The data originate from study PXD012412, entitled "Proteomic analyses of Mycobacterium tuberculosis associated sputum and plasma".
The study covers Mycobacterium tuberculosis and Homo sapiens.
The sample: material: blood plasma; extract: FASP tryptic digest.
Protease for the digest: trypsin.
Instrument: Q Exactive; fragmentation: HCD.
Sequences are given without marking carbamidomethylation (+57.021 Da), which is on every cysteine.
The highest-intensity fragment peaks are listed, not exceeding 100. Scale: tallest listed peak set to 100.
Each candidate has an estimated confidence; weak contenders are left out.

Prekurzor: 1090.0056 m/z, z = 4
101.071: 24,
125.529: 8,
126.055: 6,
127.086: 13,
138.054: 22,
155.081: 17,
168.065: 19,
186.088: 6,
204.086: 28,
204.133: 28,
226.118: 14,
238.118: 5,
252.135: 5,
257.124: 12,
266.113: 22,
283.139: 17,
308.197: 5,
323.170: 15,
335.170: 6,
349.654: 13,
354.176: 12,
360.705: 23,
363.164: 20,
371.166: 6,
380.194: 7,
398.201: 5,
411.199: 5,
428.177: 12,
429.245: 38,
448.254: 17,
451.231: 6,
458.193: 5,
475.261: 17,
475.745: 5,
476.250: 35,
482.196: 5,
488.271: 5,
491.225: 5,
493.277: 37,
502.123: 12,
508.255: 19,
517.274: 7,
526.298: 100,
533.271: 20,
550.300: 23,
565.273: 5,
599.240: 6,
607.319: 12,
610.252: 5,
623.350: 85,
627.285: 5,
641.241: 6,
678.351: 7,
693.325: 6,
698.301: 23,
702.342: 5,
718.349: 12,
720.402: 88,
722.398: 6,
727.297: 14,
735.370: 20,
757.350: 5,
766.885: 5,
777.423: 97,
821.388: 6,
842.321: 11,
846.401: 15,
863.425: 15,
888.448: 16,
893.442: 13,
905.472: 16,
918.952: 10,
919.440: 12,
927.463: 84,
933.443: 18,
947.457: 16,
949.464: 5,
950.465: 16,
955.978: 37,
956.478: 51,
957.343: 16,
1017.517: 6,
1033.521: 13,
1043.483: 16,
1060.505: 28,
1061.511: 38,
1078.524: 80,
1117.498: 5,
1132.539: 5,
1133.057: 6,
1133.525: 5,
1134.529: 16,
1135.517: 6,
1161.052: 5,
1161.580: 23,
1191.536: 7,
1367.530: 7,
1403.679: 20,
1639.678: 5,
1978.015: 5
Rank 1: no peptide assigned
Observed mass: 4355.993 Da